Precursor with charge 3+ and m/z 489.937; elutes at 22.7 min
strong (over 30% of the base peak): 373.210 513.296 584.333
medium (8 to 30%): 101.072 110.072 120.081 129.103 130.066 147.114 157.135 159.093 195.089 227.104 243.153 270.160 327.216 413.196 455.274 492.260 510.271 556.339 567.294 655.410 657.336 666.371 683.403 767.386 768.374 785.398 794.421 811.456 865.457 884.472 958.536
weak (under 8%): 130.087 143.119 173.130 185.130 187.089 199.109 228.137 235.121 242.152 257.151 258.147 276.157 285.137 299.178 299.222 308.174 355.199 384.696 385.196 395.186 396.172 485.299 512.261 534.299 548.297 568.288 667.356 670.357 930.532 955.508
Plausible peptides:
#1 RGLWAVQFHPEK (confidence 99%)
Mods: none | Matched intensity: 75% | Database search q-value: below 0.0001
Labelled peaks: 147.114 -> y1, 276.157 -> y2, 373.210 -> y3, 510.271 -> y4, 657.336 -> y5, 785.398 -> y6, 884.472 -> y7, 955.508 -> y8, 327.216 -> b3, 513.296 -> b4, 257.151 -> b4^2+, 584.333 -> b5, 683.403 -> b6, 811.456 -> b7, 958.536 -> b8, 548.297 -> b9^2+, 129.103 -> y1-18, 130.087 -> y1-17, 258.147 -> y2-18, 355.199 -> y3-18, 492.260 -> y4-18, 767.386 -> y6-18, 768.374 -> y6-17, 666.371 -> b6-17, 299.222 -> a3, 485.299 -> a4, 556.339 -> a5, 655.410 -> a6, 930.532 -> a8, 199.109 -> int PE-28, 227.104 -> int PE, 228.137 -> int VQ, 235.121 -> int HP, 285.137 -> int FH, 413.196 -> int QFH, 512.261 -> int VQFH, 101.072 -> imm Q, 110.072 -> imm H, 120.081 -> imm F, 159.093 -> imm W
Probable second peptide in the scan: IAGAVGFSTR (2+), giving 185.130 -> b2, 242.152 -> b3, 567.294 -> y5, 794.421 -> y8, 865.457 -> y9

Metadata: Sample details: material: cells; genotype: wild type; treatment: electron donor: ethanol; dose: 20 mM; medium: sulfate basal medium with cobalt and vitamin B12; time: mid-exponential phase. Digestion of the proteins employed trypsin. Note that the data were acquired on Orbitrap Exploris 480 with HCD fragmentation.